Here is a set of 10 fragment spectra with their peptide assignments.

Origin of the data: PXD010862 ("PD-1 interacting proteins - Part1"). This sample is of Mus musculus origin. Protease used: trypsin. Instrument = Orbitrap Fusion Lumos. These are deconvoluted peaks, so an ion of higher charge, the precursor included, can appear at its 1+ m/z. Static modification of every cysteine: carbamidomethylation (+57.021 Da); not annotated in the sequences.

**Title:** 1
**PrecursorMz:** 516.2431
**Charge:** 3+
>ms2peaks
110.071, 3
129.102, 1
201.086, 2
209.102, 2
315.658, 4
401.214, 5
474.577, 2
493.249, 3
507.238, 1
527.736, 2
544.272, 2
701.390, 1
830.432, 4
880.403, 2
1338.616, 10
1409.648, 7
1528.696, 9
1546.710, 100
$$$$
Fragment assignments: 493.249: y_5, 315.658: y_6++, 880.403: y_8, 1338.616: y_12, 1409.648: y_13, 209.102: b_2, 527.736: b_9++, 1546.710: p, 110.071: imm H
Candidate: HASQKDYSHGFGGR, 90%

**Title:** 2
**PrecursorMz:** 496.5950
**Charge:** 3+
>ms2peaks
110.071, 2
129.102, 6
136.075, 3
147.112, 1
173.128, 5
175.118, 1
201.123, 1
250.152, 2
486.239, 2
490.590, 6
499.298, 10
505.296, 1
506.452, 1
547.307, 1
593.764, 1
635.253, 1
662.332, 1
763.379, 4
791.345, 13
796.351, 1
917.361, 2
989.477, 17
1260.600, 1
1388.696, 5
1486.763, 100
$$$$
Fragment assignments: 147.112: y_1, 547.307: y_5, 662.332: y_6, 763.379: y_7, 989.477: y_9, 1260.600: y_11, 1388.696: y_12, 499.298: b_4, 250.152: b_4++, 129.102: y_1-H2O, 486.239: y_9-H2O++, 490.590: p-H2O+++
Candidate: VKRDPETDGITEK, 99%

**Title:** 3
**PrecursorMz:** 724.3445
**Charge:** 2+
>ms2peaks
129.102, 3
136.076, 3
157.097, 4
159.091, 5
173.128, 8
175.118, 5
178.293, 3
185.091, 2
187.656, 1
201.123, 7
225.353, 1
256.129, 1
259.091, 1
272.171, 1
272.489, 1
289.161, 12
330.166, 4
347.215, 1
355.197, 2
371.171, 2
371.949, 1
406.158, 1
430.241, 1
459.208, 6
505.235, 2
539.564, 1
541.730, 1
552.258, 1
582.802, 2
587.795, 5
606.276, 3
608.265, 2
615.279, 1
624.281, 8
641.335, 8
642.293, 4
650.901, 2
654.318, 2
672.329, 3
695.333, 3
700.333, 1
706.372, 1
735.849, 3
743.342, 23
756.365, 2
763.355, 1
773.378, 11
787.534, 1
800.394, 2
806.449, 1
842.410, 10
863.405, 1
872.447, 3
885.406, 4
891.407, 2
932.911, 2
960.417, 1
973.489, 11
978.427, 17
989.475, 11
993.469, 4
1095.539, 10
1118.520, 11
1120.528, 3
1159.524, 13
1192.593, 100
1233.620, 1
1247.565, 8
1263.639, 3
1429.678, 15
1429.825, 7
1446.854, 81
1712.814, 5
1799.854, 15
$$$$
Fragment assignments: 175.118: y_1, 289.161: y_2, 505.235: y_4, 642.293: y_5, 743.342: y_6, 842.410: y_7, 989.475: y_8, 1118.520: y_9, 1247.565: y_10, 624.281: y_10++, 201.123: b_2, 330.166: b_3, 459.208: b_4, 606.276: b_5, 1159.524: b_10, 615.279: y_10-H2O++, 173.128: a_2, 406.158: int. EEF
Candidate: SLEEFVTHTDNR, 99%

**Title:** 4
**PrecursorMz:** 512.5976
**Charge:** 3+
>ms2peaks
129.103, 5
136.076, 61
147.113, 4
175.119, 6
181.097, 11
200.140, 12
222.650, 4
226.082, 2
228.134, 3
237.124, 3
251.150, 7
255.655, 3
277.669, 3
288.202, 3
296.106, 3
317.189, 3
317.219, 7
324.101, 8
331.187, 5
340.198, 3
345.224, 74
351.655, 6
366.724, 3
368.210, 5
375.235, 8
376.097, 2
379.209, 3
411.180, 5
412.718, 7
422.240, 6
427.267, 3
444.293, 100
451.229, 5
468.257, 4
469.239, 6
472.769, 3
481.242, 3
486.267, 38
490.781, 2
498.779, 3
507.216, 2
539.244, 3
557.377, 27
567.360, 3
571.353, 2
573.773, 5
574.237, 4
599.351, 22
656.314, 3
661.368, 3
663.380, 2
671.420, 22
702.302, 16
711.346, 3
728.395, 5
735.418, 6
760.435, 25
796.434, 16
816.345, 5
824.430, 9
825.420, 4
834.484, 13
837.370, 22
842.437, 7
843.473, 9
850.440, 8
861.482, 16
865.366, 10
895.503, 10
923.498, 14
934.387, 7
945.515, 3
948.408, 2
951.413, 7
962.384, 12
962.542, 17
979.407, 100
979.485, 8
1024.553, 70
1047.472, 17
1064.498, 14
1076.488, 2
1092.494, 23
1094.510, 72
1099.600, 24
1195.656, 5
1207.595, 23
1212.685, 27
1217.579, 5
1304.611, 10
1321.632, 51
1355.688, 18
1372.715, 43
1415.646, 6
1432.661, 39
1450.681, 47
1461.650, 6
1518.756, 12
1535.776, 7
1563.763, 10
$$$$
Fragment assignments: 175.119: y_1, 288.202: y_2, 345.224: y_3, 444.293: y_4, 222.650: y_4++, 557.377: y_5, 671.420: y_6, 834.484: y_7, 962.542: y_8, 1099.600: y_9, 1212.685: y_10, 1372.715: y_11, 324.101: b_2, 702.302: b_5, 351.655: b_5++, 865.366: b_6, 979.407: b_7, 1092.494: b_8, 427.267: y_4-NH3, 945.515: y_8-NH3, 1195.656: y_10-NH3, 1355.688: y_11-NH3, 962.384: b_7-NH3, 296.106: a_2, 837.370: a_6, 951.413: a_7, 1064.498: a_8, 1535.776: p, 200.140: int. NI-CO, 228.134: int. NI, 251.150: int. LH, 379.209: int. LHQ, 411.180: int. CLH, 136.076: imm Y
Candidate: YCLHQYNIVGLR, 99%

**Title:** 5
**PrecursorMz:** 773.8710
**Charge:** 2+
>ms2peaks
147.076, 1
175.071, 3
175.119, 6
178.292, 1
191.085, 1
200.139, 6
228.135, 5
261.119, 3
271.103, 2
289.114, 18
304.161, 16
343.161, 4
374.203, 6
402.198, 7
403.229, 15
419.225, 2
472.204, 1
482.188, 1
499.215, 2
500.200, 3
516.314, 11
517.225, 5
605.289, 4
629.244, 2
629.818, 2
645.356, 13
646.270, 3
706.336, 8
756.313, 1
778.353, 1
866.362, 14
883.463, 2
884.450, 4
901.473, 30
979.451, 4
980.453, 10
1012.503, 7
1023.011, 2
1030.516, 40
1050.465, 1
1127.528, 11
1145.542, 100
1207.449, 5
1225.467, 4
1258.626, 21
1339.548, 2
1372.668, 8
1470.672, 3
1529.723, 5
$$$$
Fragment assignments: 175.119: y_1, 304.161: y_2, 403.229: y_3, 516.314: y_4, 645.356: y_5, 901.473: y_7, 1030.516: y_8, 1145.542: y_9, 1258.626: y_10, 629.818: y_10++, 1372.668: y_11, 175.071: b_2, 289.114: b_3, 402.198: b_4, 517.225: b_5, 646.270: b_6, 883.463: y_7-H2O, 884.450: y_7-NH3, 1012.503: y_8-H2O, 1127.528: y_9-H2O, 271.103: b_3-H2O, 499.215: b_5-H2O, 500.200: b_5-NH3, 629.244: b_6-NH3, 756.313: b_7-H2O, 147.076: a_2, 261.119: a_3, 374.203: a_4, 200.139: int. NL-CO, 228.135: int. NL, 343.161: int. NLD, 472.204: int. NLDE
Candidate: SSNLDEQQELVER, 99%

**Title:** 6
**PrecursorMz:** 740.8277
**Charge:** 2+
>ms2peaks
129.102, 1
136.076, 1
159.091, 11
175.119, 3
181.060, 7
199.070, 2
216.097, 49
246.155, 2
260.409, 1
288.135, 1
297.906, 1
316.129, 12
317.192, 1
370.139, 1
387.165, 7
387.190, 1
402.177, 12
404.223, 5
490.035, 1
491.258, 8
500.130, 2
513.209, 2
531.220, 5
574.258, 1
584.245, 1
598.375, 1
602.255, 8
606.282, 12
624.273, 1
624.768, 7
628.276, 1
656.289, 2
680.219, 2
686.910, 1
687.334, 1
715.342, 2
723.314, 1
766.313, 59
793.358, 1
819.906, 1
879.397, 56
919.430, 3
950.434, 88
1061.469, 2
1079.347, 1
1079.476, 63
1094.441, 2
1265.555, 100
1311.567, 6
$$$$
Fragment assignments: 175.119: y_1, 246.155: y_2, 317.192: y_3, 404.223: y_4, 491.258: y_5, 606.282: y_6, 766.313: y_7, 879.397: y_8, 950.434: y_9, 1079.476: y_10, 1265.555: y_11, 216.097: b_2, 402.177: b_3, 531.220: b_4, 602.255: b_5, 715.342: b_6, 1061.469: y_10-H2O, 624.273: y_11-H2O++, 624.768: y_11-NH3++, 199.070: b_2-NH3, 513.209: b_4-H2O, 584.245: b_5-H2O, 574.258: a_5, 288.135: int. WE-CO, 316.129: int. WE, 387.165: int. WEA, 159.091: imm W
Candidate: SQWEALCDSSAAR, 99%

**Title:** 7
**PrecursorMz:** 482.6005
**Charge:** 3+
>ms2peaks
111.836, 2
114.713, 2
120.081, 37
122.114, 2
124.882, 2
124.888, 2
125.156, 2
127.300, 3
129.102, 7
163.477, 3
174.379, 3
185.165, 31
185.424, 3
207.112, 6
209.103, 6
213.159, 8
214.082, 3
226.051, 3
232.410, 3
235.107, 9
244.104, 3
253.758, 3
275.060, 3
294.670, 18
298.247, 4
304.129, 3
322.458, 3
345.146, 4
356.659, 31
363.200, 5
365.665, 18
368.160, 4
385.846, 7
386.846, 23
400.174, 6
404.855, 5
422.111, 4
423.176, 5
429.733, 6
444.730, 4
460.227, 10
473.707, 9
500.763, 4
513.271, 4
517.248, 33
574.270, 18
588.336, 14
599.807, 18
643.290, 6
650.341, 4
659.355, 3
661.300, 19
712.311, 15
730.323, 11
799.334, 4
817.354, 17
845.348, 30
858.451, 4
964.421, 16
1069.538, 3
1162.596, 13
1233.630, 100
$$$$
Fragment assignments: 588.336: y_6, 294.670: y_6++, 363.200: y_7++, 513.271: y_10++, 1162.596: y_11, 1233.630: y_12, 213.159: b_2, 858.451: b_8, 429.733: b_8++, 650.341: b_13++, 129.102: y_1-H2O, 185.165: a_2
Candidate: VIAHGKDHPTAATK, 90%

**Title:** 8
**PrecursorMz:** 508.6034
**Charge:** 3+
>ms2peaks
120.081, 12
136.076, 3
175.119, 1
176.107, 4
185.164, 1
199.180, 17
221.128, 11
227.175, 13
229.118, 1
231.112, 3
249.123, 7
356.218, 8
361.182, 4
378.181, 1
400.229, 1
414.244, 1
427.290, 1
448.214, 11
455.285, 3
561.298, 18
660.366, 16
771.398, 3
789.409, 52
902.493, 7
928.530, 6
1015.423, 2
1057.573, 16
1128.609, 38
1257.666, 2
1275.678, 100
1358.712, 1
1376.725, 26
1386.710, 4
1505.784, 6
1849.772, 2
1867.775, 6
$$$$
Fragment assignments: 175.119: y_1, 400.229: y_4, 414.244: y_8++, 928.530: y_9, 1057.573: y_10, 1128.609: y_11, 1275.678: y_12, 1376.725: y_13, 249.123: b_2, 1257.666: y_12-H2O, 1358.712: y_13-H2O, 231.112: b_2-H2O, 378.181: b_3-H2O, 221.128: a_2, 120.081: imm F
Candidate: FTFAETTGLRPGAR, 99%

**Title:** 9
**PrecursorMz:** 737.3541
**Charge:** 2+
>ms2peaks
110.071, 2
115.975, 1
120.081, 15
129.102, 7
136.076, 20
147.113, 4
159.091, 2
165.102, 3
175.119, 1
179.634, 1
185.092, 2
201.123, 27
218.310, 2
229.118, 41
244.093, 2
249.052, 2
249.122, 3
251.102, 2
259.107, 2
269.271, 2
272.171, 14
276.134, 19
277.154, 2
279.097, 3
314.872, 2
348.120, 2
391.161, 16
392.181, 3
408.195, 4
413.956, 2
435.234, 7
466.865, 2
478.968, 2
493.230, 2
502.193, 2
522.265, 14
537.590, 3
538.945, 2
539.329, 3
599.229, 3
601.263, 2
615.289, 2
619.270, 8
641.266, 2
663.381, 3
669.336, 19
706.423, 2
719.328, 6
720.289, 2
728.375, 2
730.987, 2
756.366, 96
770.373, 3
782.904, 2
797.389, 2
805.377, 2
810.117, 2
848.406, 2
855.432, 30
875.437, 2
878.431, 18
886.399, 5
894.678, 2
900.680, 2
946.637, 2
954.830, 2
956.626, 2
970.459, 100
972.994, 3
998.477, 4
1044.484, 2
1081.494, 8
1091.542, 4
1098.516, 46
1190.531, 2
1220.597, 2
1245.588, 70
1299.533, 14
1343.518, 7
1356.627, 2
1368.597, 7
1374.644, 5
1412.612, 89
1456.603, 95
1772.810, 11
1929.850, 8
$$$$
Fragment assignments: 175.119: y_1, 272.171: y_2, 435.234: y_3, 522.265: y_4, 669.336: y_5, 756.366: y_6, 855.432: y_7, 970.459: y_8, 1098.516: y_9, 1245.588: y_10, 229.118: b_2, 619.270: b_5, 805.377: b_7, 1081.494: y_9-NH3, 1356.627: y_11-H2O, 601.263: b_5-H2O, 201.123: a_2, 244.093: int. QD, 251.102: int. SY, 276.134: int. FQ, 391.161: int. FQD, 120.081: imm F, 136.076: imm Y
Candidate: VEFQDVSFSYPR, 99%

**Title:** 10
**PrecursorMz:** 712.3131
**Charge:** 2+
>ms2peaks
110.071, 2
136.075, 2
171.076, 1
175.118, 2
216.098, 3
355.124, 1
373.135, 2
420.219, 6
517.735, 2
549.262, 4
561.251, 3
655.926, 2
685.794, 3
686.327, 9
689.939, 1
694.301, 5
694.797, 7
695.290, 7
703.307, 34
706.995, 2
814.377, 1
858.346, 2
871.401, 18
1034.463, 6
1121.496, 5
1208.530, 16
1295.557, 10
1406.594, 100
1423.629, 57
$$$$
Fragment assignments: 175.118: y_1, 420.219: y_4, 549.262: y_5, 686.327: y_6, 814.377: y_7, 871.401: y_8, 1034.463: y_9, 517.735: y_9++, 1121.496: y_10, 561.251: y_10++, 1208.530: y_11, 1295.557: y_12, 216.098: b_2, 373.135: b_4-NH3, 703.307: p-H2O++, 110.071: imm H, 136.075: imm Y
Candidate: QSSSYGQHESASR, 99%